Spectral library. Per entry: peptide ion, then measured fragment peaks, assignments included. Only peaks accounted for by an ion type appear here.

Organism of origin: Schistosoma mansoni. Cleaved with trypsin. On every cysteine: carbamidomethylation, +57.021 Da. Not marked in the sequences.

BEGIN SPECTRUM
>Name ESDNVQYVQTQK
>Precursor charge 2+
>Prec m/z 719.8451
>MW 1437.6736
Peak  m/z (Th)  relative abundance  annotation
1  102.055  159  a1
2  129.102  631  y1-H2O
3  130.086  160  y1-NH3
4  136.076  1000  immonium Y
5  147.113  461  y1
6  217.082  107  b2
7  257.161  136  y2-H2O
8  258.145  112  y2-NH3
9  314.098  140  b3-H2O
10  358.173  147  internal QTQ
11  376.220  648  y3
12  428.143  237  b4-H2O
13  504.278  630  y4
14  527.209  288  b5-H2O
15  603.345  773  y5
16  766.409  907  y6
17  877.447  378  y7-NH3
18  894.468  800  y7
END SPECTRUM
Probability correct: 99%